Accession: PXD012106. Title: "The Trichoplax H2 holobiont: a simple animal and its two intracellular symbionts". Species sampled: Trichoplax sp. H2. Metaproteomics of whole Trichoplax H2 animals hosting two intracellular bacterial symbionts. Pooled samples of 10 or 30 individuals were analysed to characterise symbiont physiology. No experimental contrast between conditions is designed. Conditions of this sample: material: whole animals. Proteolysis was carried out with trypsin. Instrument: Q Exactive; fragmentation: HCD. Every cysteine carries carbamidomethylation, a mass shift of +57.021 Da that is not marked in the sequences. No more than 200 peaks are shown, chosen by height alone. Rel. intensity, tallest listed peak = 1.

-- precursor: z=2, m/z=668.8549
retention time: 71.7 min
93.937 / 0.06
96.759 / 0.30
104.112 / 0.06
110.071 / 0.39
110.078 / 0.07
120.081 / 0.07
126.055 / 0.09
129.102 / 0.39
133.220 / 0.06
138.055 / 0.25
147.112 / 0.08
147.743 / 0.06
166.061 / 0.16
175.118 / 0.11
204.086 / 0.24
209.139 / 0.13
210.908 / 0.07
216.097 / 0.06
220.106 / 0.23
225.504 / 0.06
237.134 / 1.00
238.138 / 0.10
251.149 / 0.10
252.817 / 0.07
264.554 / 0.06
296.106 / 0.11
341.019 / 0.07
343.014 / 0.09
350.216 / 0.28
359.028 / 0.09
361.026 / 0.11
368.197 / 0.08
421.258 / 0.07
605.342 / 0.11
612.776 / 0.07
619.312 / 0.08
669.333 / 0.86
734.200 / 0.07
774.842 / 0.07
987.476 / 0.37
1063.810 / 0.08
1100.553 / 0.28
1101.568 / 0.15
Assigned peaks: 110.071 is H immonium, 175.118 is y1, 209.139 is a2, 237.134 is b2, 238.138 is b2+i, 251.149 is HL internal, 350.216 is b3, 421.258 is b4, 619.312 is y11^2, 987.476 is y9, 1100.553 is y10
Candidate sequences: {"VHLANANEAELR": "90%"}
Modified residues: none
Formula: C56H93N19O19
Calculated monoisotopic mass: 1335.6895 Da
Mass error: +4.3 ppm
Share of listed intensity explained: 40%
Protein match: COP9 signalosome complex subunit 3 (TRIADDRAFT_34479, B3SEE9)
Residues: 210-221
Precursor neutral mass: 1335.695 Da